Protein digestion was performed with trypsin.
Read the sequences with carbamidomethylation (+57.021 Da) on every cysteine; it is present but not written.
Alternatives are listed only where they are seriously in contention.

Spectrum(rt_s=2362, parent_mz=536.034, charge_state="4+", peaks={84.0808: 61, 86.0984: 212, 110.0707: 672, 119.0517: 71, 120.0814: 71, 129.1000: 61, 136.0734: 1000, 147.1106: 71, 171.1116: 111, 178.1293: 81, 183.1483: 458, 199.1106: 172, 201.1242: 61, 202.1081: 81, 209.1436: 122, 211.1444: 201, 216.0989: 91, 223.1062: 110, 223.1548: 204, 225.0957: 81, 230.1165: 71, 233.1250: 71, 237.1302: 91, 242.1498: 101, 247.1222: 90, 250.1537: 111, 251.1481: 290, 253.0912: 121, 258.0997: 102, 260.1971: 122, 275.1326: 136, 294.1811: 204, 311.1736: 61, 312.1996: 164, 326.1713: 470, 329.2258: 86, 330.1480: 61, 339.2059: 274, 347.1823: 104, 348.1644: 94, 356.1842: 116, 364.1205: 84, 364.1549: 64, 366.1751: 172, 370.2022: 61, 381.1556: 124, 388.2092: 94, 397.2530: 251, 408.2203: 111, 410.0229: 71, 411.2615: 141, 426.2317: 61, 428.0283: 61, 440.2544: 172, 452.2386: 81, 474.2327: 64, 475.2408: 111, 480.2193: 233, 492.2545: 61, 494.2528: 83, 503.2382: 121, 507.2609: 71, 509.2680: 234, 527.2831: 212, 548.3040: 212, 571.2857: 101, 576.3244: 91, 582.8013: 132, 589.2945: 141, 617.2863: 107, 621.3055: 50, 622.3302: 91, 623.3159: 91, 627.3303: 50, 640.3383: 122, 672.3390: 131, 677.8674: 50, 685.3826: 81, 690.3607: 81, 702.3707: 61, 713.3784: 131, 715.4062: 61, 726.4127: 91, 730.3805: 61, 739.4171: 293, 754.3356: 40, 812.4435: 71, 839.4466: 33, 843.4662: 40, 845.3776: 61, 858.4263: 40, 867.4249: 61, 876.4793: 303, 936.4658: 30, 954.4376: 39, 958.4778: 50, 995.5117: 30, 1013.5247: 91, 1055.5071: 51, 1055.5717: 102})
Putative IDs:
- TPLQSYPLDIHHVQDHLK (very high)
Formula: C97H149N27O28
Calculated monoisotopic mass: 2140.1065 Da
Intensity explained: 70%
Cleavages seen: 14 of 17
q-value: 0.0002
Order not shown by the fragments: T1-P2, D9-I10, Q14-D15
Marked peaks:
mz,ion
84.0808,imm. K-NH3
86.0984,imm. L/I
110.0707,imm. H
129.1000,y1-H2O
136.0734,imm. Y
147.1106,y1
171.1116,a2
183.1483,internal PL-CO
199.1106,b2
209.1436,internal HV-CO
211.1444,internal PL
216.0989,internal QS
223.1548,internal IH-CO
225.0957,internal DH-CO
237.1302,internal HV
242.1498,internal LQ
251.1481,internal IH
253.0912,internal DH
260.1971,y2
294.1811,b3-H2O
312.1996,b3
326.1713,internal PLD
339.2059,internal PLQ
366.1751,internal DIH
370.2022,y6^2
381.1556,internal QDH
388.2092,internal IHH
397.2530,y3
426.2317,internal PLQS
440.2544,b4
452.2386,y11^3
480.2193,internal HVQD
494.2528,y4-H2O
503.2382,internal DIHH
507.2609,y8^2
509.2680,b5-H2O
527.2831,b5
589.2945,internal PLQSY
621.3055,y10^2
622.3302,y5-H2O
623.3159,y5-NH3
640.3383,y5
672.3390,b6-H2O
677.8674,y11^2
690.3607,b6
713.3784,internal PLDIHH
726.4127,y12^2
739.4171,y6
858.4263,y7-H2O
876.4793,y7
995.5117,y8-H2O
1013.5247,y8